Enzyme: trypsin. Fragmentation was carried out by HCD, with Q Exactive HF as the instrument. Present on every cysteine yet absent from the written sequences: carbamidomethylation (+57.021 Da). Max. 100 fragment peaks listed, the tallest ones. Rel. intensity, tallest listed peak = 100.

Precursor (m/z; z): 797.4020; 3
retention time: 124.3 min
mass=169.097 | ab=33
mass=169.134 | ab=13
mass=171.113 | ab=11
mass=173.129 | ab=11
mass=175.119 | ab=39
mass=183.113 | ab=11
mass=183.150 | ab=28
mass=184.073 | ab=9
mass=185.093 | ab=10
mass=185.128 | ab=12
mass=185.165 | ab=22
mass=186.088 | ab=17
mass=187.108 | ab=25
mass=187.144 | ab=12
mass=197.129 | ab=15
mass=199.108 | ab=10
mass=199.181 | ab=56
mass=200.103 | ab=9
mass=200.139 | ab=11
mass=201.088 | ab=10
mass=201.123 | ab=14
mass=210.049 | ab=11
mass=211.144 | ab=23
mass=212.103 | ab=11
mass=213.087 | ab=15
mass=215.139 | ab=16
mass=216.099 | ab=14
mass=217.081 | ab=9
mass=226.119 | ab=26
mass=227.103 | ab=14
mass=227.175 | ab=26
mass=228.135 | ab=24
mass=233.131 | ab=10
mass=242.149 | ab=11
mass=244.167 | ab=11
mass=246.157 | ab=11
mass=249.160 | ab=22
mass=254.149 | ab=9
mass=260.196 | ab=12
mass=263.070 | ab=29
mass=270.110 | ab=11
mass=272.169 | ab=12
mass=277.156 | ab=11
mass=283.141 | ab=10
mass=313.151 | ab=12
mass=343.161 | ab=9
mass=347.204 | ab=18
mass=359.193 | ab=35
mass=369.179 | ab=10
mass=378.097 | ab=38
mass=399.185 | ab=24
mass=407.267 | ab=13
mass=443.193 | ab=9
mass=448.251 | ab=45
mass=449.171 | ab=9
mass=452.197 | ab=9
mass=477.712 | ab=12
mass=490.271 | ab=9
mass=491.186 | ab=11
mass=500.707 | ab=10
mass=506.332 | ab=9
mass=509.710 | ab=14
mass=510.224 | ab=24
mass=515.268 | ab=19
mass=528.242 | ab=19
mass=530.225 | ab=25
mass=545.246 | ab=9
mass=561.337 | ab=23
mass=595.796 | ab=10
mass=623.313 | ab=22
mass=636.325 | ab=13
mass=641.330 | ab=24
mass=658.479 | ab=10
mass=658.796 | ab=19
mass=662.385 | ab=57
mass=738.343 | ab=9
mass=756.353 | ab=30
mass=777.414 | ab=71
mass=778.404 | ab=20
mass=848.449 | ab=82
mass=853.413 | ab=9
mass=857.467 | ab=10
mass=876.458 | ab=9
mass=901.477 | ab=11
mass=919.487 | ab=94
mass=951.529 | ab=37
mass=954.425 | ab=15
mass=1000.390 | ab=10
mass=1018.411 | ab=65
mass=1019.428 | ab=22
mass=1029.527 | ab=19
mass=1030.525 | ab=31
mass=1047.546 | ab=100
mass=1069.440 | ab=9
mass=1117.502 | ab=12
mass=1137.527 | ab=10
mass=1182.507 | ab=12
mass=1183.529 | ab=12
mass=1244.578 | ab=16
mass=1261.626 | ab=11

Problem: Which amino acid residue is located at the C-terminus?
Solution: R = arginine.

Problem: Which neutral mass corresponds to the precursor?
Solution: Taking the proton mass 1.00728 off the m/z and then multiplying by 3 gives 2389.184 Da.

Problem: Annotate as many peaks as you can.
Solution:
m/z 175.12: y1
m/z 246.16: y2
m/z 347.20: y3
m/z 448.25: y4
m/z 561.34: y5
m/z 662.39: y6
m/z 777.41: y7
m/z 848.45: y8
m/z 919.49: y9
m/z 1047.55: y10
m/z 227.18: b2
m/z 1244.58: b13
m/z 272.17: y5-18(2+)
m/z 901.48: y9-18
m/z 1029.53: y10-18
m/z 1030.53: y10-17
m/z 515.27: y10-18(2+)
m/z 199.18: a2
m/z 216.10: AGS internal
m/z 226.12: PAG internal
m/z 313.15: PAGS internal
m/z 343.16: DVQ internal
m/z 378.10: DM(+15.99)D internal

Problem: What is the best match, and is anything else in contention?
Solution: {"LLPAGSGGTIDM(+15.99)DVQAADTITTAR": "very high, 99%"}

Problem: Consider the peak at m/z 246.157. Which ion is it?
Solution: The signal at m/z 246.157 is annotated y2: the last 2 residues (AR), charge 1+.

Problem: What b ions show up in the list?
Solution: b2 and b13.

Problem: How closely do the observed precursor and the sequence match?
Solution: The error is +2.0 ppm relative to the theoretical m/z of 797.4004.

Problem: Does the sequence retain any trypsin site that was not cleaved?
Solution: None.